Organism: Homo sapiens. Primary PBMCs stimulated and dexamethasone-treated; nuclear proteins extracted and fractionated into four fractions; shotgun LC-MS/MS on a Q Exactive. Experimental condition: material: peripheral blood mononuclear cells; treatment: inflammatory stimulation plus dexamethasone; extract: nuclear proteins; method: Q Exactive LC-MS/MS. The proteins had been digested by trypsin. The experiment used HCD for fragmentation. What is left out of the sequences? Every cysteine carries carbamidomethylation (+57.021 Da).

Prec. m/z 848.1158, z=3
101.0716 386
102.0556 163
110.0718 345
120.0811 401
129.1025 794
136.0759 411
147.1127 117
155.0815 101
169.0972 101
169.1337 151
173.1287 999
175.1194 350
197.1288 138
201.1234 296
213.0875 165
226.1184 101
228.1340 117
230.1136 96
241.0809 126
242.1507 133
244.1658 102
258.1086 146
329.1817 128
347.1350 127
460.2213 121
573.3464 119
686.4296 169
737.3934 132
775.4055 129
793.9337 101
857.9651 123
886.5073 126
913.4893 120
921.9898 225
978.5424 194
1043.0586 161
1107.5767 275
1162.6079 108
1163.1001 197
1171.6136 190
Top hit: SIQEELQQLRQSSEAEIQAKAR (near certain, 99%)
Modifications: none
Molecular formula: C105H180N34O39
Matched intensity: 58%
Bond coverage: 12 of 21
Protein: Plectin (PLEC, Q15149)
Position in protein: 1554-1575
Observed mass: 2541.326 Da
Assignments:
immonium Q: 101.07
immonium E: 102.06
a2: 173.13
y1: 175.12
b2: 201.12
int. QE-CO: 230.11
int. IQ: 242.15
int. QE: 258.11
b3: 329.18
y5: 573.35
y6: 686.43
y13²⁺: 737.39
y14²⁺: 793.93
y15²⁺: 857.97
y8: 886.51
y16-NH3²⁺: 913.49
y16²⁺: 921.99
y17²⁺: 978.54
y18²⁺: 1043.06
y19²⁺: 1107.58
y20-H2O²⁺: 1162.61
y20-NH3²⁺: 1163.10
y20²⁺: 1171.61